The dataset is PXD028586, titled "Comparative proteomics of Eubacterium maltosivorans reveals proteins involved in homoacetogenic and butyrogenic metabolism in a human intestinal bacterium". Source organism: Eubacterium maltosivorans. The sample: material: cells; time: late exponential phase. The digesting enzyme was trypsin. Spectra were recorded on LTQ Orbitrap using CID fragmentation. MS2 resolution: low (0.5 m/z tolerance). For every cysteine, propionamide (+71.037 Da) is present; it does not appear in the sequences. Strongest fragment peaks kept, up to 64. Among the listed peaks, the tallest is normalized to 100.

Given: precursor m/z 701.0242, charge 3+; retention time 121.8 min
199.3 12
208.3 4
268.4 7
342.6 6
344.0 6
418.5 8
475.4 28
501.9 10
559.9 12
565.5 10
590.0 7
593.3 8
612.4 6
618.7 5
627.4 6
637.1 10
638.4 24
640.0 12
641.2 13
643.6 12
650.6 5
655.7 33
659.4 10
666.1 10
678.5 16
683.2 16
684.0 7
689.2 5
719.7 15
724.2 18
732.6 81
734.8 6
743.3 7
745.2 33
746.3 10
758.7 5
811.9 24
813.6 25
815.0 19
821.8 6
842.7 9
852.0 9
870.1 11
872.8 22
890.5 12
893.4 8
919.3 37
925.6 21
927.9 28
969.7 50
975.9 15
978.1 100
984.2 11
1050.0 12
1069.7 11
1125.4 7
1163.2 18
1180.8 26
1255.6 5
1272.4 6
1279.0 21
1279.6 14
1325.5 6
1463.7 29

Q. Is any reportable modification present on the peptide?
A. No reportable modification.

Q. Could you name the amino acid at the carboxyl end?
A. K = lysine.

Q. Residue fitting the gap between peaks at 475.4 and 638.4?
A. Gap: 163.0 | Match: tyrosine (Y) | Residue mass: 163.1

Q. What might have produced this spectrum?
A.
- YASSAIMQGAAEVIAYGTAVK: very high

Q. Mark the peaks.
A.
475.4: y(5)+
638.4: y(6)+
890.5: y(18)++
969.7: y(20)++
593.3: b(6)+
1279.6: b(13)+
1463.7: b(15)+
732.6: b(15)++
842.7: b(17)++
893.4: b(18)++
978.1: b(20)++
919.3: b(19)-H2O++

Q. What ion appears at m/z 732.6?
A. At m/z 732.6 the ion is b(15)++, which denotes the first 15 residues (YASSAIMQGAAEVIA), charge 2+.

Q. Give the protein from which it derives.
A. UPF0145 protein CPZ25_015230 (CPZ25_015230, A0A4P9CAX2), residues 81 to 101.

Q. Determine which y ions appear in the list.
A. y5, y6, y18 and y20.